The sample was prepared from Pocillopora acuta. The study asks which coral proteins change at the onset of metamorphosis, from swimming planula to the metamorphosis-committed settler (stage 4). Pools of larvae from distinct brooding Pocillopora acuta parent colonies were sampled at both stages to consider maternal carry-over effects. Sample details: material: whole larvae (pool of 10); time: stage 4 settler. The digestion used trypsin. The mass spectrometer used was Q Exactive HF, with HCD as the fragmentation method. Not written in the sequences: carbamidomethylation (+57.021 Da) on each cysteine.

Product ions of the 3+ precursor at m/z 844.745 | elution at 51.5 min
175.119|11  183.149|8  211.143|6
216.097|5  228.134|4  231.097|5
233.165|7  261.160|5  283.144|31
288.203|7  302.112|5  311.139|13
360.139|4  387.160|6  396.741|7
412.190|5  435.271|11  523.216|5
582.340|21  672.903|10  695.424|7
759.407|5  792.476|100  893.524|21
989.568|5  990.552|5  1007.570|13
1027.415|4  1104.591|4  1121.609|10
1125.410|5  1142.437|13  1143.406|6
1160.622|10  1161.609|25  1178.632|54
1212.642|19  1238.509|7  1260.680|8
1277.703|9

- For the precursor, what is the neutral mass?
  2531.213 Da [(m/z − 1.00728) × 3].

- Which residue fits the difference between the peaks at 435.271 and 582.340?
  Difference 147.069, in line with phenylalanine (F) (residue mass 147.068).

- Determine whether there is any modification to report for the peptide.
  No modification to report.

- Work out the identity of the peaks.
  175.12 y1 | 183.15 int PI-CO | 211.14 int PI | 216.10 int NT | 231.10 int TE | 233.17 int IF-CO | 261.16 int IF | 283.14 a2 | 288.20 y2 | 302.11 int WD | 311.14 b2 | 360.14 int TEE | 387.16 int GNNT | 396.74 y6++ | 412.19 b3 | 435.27 y3 | 523.22 b4-H2O | 582.34 y4 | 695.42 y5 | 792.48 y6 | 893.52 y7 | 1007.57 y8 | 1027.42 b8 | 1104.59 y9-NH3 | 1121.61 y9 | 1125.41 b9-NH3 | 1142.44 b9 | 1160.62 y10-H2O | 1161.61 y10-NH3 | 1178.63 y10 | 1238.51 b10-NH3 | 1260.68 y11-NH3 | 1277.70 y11

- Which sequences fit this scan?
  FYTEEGNWDLVGNNTPIFFIR
Reliability: very high

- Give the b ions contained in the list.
  b2, b3, b8 and b9.

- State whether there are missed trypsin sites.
  It has none.

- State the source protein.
  Catalase (pdam_00001882, A0A3M6TQ00, Pocillopora damicornis), residues 156 to 176; the same sequence is also encoded elsewhere (other genes: 3).